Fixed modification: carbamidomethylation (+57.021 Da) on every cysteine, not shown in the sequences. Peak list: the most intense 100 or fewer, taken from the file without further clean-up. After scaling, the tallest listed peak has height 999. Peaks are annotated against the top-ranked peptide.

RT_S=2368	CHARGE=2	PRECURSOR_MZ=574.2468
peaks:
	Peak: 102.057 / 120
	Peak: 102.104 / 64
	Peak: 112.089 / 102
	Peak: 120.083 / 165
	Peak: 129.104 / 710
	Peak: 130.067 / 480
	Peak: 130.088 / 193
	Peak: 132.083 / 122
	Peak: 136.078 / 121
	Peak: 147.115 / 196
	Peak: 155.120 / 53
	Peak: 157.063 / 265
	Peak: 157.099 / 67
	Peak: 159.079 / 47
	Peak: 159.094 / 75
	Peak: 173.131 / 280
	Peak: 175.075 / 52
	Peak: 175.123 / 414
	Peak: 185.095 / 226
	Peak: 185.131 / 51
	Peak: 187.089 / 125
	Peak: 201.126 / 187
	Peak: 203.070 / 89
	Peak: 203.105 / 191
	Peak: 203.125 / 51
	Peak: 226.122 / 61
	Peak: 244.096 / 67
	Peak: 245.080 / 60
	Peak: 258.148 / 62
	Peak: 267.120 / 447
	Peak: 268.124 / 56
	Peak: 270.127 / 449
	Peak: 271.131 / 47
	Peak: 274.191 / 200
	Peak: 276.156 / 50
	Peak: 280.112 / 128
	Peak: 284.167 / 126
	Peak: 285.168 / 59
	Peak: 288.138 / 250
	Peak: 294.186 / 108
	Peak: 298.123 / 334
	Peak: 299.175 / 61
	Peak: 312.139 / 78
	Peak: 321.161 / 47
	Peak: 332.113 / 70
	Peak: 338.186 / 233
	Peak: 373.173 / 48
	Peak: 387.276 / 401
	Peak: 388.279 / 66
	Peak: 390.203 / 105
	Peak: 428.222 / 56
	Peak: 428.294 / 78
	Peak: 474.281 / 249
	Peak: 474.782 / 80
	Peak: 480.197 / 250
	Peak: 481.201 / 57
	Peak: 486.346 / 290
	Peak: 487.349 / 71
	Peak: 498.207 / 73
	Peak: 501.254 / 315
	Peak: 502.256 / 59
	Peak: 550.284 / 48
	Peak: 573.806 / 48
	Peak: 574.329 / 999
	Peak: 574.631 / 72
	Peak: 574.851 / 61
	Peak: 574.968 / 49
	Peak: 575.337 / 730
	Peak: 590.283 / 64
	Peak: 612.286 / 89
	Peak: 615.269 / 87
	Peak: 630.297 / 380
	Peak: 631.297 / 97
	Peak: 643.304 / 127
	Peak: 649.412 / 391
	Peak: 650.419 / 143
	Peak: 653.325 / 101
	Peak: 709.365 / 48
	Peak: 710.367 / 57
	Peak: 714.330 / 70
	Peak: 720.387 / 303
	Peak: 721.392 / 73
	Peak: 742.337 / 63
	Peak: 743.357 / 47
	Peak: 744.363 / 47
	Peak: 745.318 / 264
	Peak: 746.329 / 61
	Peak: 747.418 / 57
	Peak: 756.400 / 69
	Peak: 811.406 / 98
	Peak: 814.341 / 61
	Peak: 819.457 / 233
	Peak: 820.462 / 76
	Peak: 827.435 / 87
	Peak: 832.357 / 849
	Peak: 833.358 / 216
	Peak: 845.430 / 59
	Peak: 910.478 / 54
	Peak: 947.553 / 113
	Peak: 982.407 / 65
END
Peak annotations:
175.123	y1+ +R
338.186	y2+ +Y
501.254	y3+ +Y
630.297	y4+ +E
745.318	y5+ +D
832.357	y6+ +S
321.161	y2-NH3+
612.286	y4-H2O+
814.341	y6-H2O+
298.123	b2-H2O+
102.057	a1+
288.138	a2+
332.113	int(SDE)
112.089	imm R-NH3
136.078	imm Y
159.094	imm W
502.256	y3+ isotope
631.297	y4+ isotope
833.358	y6+ isotope
ID: EWSDEYYR
ID confidence: firm
Other candidates: none
Chemical formula: C52H66N12O18; Precursor mass error: +15.0 ppm; Backbone bonds with an ion: 6 of 7; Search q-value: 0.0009; From protein: Glucose-6-phosphate 1-dehydrogenase (zwf, A0AAW9JP76); Protein positions: 49-56; Measured neutral mass: 1146.479 Da; Residues whose order the peaks leave open: E1-W2
Probably mixed in: TVKVGINGFGR (2+, m/z 574.34): b2+ 201.126, b4+ 428.294, y5+ 550.284, y7+ 720.387, y8+ 819.457, y9+ 947.553

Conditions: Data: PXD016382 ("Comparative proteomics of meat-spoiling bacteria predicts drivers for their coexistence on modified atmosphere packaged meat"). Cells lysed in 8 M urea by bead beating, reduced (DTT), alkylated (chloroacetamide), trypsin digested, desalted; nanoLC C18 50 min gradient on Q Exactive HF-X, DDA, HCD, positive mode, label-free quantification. The sample: material: bacterial cells; medium: meat simulation medium; time: exponential growth phase. The proteins had been digested by trypsin. For these measurements the instrument was Q Exactive HF-X and fragmentation was done by HCD.